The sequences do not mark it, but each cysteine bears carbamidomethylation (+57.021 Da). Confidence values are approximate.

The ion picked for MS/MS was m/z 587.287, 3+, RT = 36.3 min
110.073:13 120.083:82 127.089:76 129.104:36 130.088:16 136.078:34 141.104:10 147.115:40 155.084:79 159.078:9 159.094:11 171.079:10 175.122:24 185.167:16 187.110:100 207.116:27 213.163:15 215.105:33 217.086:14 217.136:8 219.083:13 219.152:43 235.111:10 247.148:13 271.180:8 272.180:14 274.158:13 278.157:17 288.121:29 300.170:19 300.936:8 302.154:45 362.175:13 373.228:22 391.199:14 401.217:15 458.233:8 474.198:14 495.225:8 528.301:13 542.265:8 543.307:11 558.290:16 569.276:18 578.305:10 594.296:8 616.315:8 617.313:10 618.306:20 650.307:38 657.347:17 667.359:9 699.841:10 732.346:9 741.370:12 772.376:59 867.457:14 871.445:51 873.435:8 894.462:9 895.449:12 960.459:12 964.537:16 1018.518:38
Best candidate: DVFVSEDTGYQKPM[+15.9949]K
Reliability: 0.90
Could also be: none in contention
Modified residues: oxidation on M14; Elemental formula: C77H118N18O27S; Bonds covered: 6 of 14; Source protein: YjjG family noncanonical pyrimidine nucleotidase (RAK27_01575, A0AAW9JPT9); Protein positions: 144-158; Protein's organism: Carnobacterium maltaromaticum; Neutral mass: 1758.839 Da; Order not fixed by the main ion series: D1-V2, S5-E6, D7-T8, G9-M14
Fragment ions: 120.083: Imm-F, 129.104: y1-H2O, 130.088: y1-NH3, 136.078: Imm-Y, 147.115: y1, 187.110: a2, 215.105: b2, 362.175: b3, 542.265: y9 2+, 618.306: y11-CH4SO 2+, 650.307: y11 2+, 699.841: y12 2+, 867.457: y7

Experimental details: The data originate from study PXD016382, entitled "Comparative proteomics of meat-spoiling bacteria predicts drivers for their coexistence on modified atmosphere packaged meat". Recorded for this sample: material: bacterial cells; medium: meat simulation medium; time: exponential growth phase. Proteolysis: trypsin. Data were collected with HCD fragmentation on Q Exactive HF-X.